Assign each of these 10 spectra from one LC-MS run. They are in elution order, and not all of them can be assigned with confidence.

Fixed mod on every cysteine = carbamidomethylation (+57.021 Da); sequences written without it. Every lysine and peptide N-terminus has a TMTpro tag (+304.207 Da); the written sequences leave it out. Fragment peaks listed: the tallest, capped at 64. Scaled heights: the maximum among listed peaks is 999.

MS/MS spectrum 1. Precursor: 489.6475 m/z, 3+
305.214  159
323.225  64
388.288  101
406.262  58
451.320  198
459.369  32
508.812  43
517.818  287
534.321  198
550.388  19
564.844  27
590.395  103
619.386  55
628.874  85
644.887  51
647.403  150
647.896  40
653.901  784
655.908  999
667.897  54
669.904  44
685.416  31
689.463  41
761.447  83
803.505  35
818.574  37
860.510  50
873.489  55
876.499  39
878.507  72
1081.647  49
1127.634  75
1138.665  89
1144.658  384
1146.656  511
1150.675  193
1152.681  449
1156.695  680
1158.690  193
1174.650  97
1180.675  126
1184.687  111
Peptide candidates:
* TAGINVRK, probability 0.90
Error: -1.3 ppm; Cleavages seen: 6 of 7; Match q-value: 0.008; Protein: T-complex protein 1 subunit delta (CCT4, P50991); Species: Homo sapiens
Annotation:
451.320  y1
406.262  b1
534.321  b3
647.403  b4
761.447  b5
860.510  b6
508.812  b7++
590.395  y2-NH3
689.463  y3-NH3
803.505  y4-NH3
305.214  whole tag

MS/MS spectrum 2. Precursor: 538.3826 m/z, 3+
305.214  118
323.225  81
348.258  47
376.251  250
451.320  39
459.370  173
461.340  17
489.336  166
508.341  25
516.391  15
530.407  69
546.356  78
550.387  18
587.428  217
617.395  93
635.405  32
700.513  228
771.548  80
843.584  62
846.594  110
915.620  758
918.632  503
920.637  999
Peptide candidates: no peptide assigned

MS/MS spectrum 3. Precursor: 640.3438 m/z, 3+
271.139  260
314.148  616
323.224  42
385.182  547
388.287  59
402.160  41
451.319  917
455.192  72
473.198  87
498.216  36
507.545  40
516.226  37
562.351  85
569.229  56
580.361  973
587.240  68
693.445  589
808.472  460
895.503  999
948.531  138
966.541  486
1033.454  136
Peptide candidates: none found

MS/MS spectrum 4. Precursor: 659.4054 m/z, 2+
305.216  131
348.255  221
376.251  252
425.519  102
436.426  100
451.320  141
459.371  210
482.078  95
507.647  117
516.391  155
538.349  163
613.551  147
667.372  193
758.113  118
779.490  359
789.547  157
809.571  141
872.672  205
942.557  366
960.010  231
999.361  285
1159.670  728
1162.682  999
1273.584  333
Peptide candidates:
* AYGALSK, probability 0.85
Error: +1.0 ppm; Cleavages seen: 5 of 6; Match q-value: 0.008; Protein: Zinc finger protein 668 (ZNF668, Q96K58); Species: Homo sapiens
Annotation:
451.320  y1
538.349  y2
779.490  y5
942.557  y6
376.251  b1
667.372  b4
348.255  a1
305.216  whole tag

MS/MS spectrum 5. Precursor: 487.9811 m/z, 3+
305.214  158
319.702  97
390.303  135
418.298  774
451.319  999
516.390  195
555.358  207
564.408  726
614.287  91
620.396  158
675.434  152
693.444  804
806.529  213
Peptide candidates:
* IHTLELK, probability 0.95
Error: +0.2 ppm; Cleavages seen: 6 of 6; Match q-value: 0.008; Protein: Cell cycle and apoptosis regulator protein 2 (CCAR2, Q8N163); Species: Homo sapiens
Annotation:
451.319  y1
564.408  y2
693.444  y3
806.529  y4
418.298  b1
555.358  b2
675.434  y3-H2O
319.702  b3-H2O++
390.303  a1
305.214  whole tag

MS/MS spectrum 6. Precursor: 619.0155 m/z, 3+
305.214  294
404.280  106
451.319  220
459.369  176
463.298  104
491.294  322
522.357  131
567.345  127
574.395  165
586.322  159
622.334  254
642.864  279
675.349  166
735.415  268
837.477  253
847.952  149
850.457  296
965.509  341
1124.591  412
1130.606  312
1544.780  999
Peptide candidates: not identified

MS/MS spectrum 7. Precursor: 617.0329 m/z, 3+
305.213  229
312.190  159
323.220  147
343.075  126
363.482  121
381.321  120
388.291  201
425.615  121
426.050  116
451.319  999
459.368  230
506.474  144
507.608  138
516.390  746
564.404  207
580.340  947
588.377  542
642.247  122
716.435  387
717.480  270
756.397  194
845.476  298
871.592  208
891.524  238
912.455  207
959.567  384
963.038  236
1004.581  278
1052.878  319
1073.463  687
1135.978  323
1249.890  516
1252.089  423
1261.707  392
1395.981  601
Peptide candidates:
* FQPLTLEQHK, probability 0.95
Error: +0.8 ppm; Cleavages seen: 6 of 9; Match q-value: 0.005; Protein: Transmembrane protein 59-like (TMEM59L, Q9UK28); Species: Homo sapiens
Annotation:
451.319  y1
588.377  y2
716.435  y3
845.476  y4
580.340  b2
891.524  b5
1261.707  b8
312.190  int PLT
305.213  whole tag

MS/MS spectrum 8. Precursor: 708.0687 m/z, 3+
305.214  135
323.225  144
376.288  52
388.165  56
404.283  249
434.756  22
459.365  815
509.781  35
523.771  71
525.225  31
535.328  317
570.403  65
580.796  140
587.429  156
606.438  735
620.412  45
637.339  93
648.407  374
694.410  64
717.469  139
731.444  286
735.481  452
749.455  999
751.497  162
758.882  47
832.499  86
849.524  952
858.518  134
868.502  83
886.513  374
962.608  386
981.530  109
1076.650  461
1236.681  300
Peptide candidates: no reliable match

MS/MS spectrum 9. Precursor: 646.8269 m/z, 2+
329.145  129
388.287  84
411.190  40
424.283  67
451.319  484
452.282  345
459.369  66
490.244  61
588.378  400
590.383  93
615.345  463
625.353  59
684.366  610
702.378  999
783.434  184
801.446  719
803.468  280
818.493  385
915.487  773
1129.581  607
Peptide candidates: none found

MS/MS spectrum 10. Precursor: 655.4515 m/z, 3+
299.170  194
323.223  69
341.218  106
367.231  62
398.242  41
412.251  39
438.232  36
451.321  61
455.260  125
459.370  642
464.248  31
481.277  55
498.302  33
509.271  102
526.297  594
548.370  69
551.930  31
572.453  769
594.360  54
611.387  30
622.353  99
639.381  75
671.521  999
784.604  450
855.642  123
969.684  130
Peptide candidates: unknown

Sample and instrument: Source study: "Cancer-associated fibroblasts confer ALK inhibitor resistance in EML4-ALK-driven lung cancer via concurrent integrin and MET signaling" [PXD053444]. The biological material was derived from Homo sapiens. The study asks how cancer-associated fibroblasts make EML4-ALK-driven non-small cell lung cancer cells resistant to ALK kinase inhibitors. Cell-type-specific labelling with amino acid precursors (CTAP) was combined with TMTpro 16-plex expression proteomics to compare cancer cells in monoculture and in coculture with fibroblasts, treated with vehicle (DMSO) or an ALK inhibitor, with 4 replicates each. All runs here are high-pH fractions of one multiplexed pool. Sample conditions: run type: fraction series; extract: whole proteome (no phospho-enrichment); tmt channels: vehicle (DMSO) or ALK inhibitor (AL1), monoculture or coculture with fibroblasts, 4 replicates each; fraction: 21. Proteolysis: trypsin. The instrument was Q Exactive.